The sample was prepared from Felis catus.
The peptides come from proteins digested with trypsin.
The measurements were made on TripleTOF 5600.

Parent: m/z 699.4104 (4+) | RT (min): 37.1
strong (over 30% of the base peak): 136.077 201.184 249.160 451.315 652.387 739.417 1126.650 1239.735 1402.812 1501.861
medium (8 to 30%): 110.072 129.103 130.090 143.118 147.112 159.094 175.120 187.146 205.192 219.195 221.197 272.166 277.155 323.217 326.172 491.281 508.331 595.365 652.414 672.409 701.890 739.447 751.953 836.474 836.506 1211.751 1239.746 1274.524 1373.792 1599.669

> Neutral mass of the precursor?
First m/z − 1.00728, then × 4: 2793.612 Da.

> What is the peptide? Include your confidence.
[iTRAQ8plex]-RPELPTQLYVIGLTGISGSGK[iTRAQ8plex]
Assignment confidence: near certain

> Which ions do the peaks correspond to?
[(136.077, "immonium Y"), (249.160, "int. LY-CO"), (277.155, "int. LY"), (451.315, "y1"), (491.281, "b6-NH3 2+"), (508.331, "y2"), (595.365, "y3"), (652.387, "y4"), (701.890, "b9 2+"), (739.417, "y5"), (836.506, "b12 2+"), (1126.650, "b7"), (1239.735, "b8"), (1402.812, "b9"), (1501.861, "b10")]